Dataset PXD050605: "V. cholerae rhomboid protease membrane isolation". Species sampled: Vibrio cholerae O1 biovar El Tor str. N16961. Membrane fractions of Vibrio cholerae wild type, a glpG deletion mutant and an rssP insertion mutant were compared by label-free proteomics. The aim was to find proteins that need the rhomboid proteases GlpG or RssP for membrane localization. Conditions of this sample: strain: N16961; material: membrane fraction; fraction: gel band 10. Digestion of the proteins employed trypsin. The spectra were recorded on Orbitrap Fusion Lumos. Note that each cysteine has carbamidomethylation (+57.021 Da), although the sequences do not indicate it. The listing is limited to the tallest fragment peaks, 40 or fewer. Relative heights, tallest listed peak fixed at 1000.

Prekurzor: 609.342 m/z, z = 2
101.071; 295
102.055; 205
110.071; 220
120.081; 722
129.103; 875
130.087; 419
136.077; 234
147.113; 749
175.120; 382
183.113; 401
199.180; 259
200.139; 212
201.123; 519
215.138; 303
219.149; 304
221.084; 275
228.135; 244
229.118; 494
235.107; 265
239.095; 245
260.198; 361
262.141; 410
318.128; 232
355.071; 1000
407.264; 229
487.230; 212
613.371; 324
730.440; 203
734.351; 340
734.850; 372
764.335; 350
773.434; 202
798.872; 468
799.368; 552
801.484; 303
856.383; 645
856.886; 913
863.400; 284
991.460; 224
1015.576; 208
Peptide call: TTDVAATVAQIK
Reliability: 0.99
Chemical formula: C52H92N14O19
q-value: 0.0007
Measured neutral mass: 1216.669 Da
Order not fixed by the main ion series: A6-Q10
Peak identities: {"Imm-Q": 101.071, "y1-H2O": 129.103, "y1-NH3": 130.087, "y1": 147.113, "y2": 260.198, "b3": 318.128, "y7": 730.440, "y8": 801.484, "y10": 1015.576}